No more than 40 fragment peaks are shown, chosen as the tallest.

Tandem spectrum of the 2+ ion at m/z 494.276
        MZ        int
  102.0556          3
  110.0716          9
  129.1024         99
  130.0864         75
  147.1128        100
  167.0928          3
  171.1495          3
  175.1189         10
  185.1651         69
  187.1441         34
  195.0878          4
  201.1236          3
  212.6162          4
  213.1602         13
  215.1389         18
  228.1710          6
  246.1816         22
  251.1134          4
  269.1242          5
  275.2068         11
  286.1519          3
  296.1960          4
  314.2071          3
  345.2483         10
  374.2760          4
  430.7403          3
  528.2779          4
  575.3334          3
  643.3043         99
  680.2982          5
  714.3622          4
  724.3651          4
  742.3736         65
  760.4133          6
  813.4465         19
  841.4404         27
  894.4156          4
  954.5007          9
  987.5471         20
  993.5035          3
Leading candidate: ERIEDVVK (near certain)
PTMs: none
Molecular formula: C42H74N12O15
Monoisotopic mass: 986.5397 Da
Intensity explained: 71%
Cleavages seen: 5 of 7
Protein match: N-acetyldiaminopimelate deacetylase (ykuR, O34916)
Taxon: Bacillus subtilis
Observed mass: 986.537 Da
Peak annotations:
a1+	102.0556
y1-H2O+	129.1024
y1-NH3+	130.0864
y1+	147.1128
y2-H2O+	228.1710
y2+	246.1816
b2-NH3+	269.1242
b2+	286.1519
y3+	345.2483
b4+	528.2779
b5+	643.3043
b6-H2O+	724.3651
b6+	742.3736
a7+	813.4465
b7+	841.4404
parent+	987.5471

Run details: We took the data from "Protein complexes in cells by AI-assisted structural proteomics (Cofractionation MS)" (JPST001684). The sample was taken from Bacillus subtilis subsp. subtilis str. 168. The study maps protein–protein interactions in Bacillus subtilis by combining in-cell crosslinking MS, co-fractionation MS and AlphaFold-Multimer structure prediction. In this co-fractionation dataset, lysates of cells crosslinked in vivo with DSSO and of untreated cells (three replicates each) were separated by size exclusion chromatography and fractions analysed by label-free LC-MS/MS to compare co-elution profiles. The sample: strain: 168. The sample was digested using trypsin. Tandem mass spectra were obtained on Q Exactive.